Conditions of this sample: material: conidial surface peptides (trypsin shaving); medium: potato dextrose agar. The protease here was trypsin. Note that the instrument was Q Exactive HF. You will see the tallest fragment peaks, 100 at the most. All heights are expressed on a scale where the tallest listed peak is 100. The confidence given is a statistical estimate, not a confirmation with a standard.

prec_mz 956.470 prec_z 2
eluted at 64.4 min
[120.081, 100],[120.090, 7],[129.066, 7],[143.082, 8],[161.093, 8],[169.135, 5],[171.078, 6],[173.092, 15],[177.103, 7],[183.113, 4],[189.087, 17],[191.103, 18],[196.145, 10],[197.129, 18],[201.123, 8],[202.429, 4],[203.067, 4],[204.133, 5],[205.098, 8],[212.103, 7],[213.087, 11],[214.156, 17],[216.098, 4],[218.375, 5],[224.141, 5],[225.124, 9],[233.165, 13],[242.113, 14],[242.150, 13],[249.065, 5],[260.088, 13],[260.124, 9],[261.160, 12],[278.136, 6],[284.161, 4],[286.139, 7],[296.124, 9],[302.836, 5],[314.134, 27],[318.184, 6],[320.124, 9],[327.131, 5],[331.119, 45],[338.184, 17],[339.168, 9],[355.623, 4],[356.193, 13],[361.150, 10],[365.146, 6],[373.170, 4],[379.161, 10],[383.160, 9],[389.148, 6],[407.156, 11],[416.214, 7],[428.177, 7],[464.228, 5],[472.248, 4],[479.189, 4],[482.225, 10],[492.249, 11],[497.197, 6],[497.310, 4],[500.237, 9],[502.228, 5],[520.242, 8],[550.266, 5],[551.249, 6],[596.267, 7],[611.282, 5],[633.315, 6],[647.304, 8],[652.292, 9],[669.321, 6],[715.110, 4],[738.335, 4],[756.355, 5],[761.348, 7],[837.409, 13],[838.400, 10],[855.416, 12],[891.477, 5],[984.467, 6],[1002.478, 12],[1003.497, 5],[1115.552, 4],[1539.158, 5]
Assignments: 191.103: y2 | 278.136: y3 | 242.150: b2 | 356.193: b3 | 669.321: b6 | 756.355: b7 | 855.416: b8 | 1002.478: b9 | 173.092: y2-18 | 260.124: y3-18 | 224.141: b2-18 | 225.124: b2-17 | 338.184: b3-18 | 339.168: b3-17 | 550.266: b5-18 | 551.249: b5-17 | 652.292: b6-17 | 738.335: b7-18 | 837.409: b8-18 | 838.400: b8-17 | 984.467: b9-18 | 214.156: a2 | 260.088: int(SDG) | 296.124: int(PDT-18) | 314.134: int(PDT) | 318.184: int(GFL) | 320.124: int(DGF) | 327.131: int(NPD) | 373.170: int(LSDG) | 407.156: int(SDGF) | 428.177: int(NPDT) | 500.237: int(PDTSV) | 647.304: int(PDTSVF) | 120.081: imm. F
Peptide: QINPDTSVFLSDGFLSTA - near certain
Intensity explained: 51%; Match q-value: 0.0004; Specificity: one end was not made by the enzyme